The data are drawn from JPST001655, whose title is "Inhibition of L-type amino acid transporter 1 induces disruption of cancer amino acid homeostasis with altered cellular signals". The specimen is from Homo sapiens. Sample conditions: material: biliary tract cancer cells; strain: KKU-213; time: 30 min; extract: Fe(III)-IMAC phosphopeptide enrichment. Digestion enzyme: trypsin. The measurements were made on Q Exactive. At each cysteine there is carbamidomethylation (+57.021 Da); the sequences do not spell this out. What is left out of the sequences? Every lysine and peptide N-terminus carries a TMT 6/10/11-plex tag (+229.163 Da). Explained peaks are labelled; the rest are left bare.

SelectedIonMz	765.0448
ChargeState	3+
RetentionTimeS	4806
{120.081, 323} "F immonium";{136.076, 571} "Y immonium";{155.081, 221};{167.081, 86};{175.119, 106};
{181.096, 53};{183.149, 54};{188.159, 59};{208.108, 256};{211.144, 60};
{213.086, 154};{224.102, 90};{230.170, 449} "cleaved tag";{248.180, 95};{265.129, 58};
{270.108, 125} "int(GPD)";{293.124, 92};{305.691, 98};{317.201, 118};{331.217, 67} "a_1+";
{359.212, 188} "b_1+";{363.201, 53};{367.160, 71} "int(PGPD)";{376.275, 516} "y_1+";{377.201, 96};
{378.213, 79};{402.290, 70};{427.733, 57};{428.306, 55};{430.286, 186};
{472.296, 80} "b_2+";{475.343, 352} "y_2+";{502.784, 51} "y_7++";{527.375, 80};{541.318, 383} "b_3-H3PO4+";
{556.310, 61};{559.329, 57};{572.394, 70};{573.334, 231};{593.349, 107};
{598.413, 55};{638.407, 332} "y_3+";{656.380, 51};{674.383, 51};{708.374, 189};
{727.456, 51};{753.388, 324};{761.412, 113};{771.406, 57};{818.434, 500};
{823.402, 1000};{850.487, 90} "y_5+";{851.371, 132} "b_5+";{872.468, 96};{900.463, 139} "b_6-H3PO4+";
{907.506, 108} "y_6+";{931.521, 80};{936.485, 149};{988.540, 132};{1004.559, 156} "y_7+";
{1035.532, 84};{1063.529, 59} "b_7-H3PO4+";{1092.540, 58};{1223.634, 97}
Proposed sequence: ELS(+79.97)PDFYQPGPDYVK
Estimated probability: 0.99
Lower-ranked matches: nothing close
PTMs: phosphorylation on S3
Elemental formula: C98[13C]8H156N19[15N]2O33P
Calculated monoisotopic mass: 2292.1121 Da
Bonds covered: 9 of 14
Protein match: Junctophilin-1 (JPH1, Q9HDC5)
Protein positions: 411-425
Species: Homo sapiens
Order taken from the database: S3-D5, F6-Q8, P11-D12